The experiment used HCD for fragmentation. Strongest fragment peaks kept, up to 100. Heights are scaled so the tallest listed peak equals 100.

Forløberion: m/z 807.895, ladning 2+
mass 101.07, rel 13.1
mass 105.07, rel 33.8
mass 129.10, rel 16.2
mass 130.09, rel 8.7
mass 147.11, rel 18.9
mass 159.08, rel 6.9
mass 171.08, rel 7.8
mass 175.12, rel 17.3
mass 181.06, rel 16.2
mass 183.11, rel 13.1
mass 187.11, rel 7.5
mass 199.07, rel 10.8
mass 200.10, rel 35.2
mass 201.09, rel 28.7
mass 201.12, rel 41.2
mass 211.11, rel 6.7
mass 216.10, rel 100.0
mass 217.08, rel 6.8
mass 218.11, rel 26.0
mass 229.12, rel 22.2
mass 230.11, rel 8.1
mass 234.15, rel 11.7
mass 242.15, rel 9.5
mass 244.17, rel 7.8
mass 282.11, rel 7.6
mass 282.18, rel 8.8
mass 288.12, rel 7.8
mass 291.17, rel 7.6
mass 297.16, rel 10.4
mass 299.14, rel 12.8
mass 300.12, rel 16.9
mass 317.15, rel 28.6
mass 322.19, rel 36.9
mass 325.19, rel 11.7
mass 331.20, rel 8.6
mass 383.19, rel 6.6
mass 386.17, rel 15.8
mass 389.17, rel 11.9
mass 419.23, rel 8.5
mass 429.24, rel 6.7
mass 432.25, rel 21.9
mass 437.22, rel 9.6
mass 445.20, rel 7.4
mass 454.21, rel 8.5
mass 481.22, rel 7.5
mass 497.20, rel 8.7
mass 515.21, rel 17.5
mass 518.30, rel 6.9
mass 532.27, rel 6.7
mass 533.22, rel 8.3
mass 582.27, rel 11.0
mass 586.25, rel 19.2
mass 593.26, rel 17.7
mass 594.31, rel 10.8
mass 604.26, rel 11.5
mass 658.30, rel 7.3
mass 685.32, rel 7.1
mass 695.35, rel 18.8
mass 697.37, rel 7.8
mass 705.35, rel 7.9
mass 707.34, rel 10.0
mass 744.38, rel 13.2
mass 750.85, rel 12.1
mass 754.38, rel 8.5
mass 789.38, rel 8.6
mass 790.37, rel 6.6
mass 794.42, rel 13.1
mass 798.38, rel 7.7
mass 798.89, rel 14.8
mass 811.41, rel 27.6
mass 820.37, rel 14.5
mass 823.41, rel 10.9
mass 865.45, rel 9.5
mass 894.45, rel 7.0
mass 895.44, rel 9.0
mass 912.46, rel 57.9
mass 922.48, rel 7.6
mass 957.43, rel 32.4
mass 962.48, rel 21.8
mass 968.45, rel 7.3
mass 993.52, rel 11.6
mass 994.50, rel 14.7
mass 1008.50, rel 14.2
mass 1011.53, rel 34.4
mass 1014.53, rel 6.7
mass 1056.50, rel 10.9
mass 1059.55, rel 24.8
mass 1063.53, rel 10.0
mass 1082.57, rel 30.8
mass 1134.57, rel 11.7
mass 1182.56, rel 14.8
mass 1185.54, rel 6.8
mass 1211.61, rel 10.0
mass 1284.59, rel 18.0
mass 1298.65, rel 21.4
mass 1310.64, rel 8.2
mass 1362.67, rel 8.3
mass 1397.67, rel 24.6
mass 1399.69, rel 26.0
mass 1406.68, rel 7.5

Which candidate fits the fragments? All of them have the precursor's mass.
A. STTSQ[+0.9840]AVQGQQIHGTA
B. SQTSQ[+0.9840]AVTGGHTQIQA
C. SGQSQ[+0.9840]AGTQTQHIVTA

B, which is SQTSQ[+0.9840]AVTGGHTQIQA. Matching b and y ions: 2 for A, 17 for B and 0 for C.

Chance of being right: 99%
Peak labels: Imm-Q = 101.07 | int. TG = 159.08 | int. VT-H2O = 183.11 | b2-NH3 = 199.07 | y2-H2O = 200.10 | y2-NH3 = 201.09 | int. VT = 201.12 | b2 = 216.10 | int. SQ[+0.9840] = 217.08 | y2 = 218.11 | int. QT = 230.11 | int. QI = 242.15 | int. SQ[+0.9840]A = 288.12 | b3-H2O = 299.14 | b3-NH3 = 300.12 | b3 = 317.15 | y3 = 331.20 | b4-H2O = 386.17 | int. TSQ[+0.9840]A = 389.17 | b5-H2O = 515.21 | b5 = 533.22 | b6-H2O = 586.25 | b6 = 604.26 | b7-H2O = 685.32 | y6 = 697.37 | y7 = 754.38 | precursor-H2O²⁺ = 798.89 | y8 = 811.41 | y9-H2O = 894.45 | y9-NH3 = 895.44 | y9 = 912.46 | y10-H2O = 993.52 | y10-NH3 = 994.50 | y10 = 1011.53 | y11 = 1082.57 | y12 = 1211.61 | b13 = 1284.59 | y13 = 1298.65 | b14 = 1397.67 | y14 = 1399.69